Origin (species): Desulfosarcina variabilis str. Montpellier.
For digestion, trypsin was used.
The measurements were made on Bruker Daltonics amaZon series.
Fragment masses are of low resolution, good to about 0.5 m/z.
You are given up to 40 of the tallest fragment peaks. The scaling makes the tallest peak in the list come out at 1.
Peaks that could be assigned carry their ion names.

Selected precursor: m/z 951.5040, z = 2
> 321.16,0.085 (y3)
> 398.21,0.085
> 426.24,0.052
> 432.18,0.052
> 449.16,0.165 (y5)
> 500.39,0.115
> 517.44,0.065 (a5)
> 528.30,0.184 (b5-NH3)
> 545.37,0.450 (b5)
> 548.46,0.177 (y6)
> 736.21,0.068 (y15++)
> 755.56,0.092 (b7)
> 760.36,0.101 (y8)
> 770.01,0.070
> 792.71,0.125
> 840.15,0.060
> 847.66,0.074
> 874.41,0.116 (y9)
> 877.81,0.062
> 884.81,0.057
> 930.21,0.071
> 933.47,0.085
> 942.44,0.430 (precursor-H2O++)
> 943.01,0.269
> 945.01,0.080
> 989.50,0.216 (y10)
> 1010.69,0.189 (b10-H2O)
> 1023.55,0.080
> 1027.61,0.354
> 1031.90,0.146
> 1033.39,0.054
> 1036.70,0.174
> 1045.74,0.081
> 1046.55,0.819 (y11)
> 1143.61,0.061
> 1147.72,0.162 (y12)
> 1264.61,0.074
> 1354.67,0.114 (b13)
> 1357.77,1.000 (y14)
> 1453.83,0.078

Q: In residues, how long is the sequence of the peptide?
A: Its length is 19 residues.

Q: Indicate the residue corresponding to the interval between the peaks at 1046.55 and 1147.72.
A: The difference is 101.17, which corresponds to threonine (T), residue mass 101.05.

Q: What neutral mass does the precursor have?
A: 1900.993 Da, found by subtracting 1.00728 from the m/z and multiplying the difference by 2.

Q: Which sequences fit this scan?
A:
* IGFNIPLTGDNPDVGASSK, probability 99%

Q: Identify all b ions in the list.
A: b5, b7 and b13.

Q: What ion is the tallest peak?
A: The ion y14 accounts for m/z 1357.77: the last 14 residues (PLTGDNPDVGASSK), charge 1+.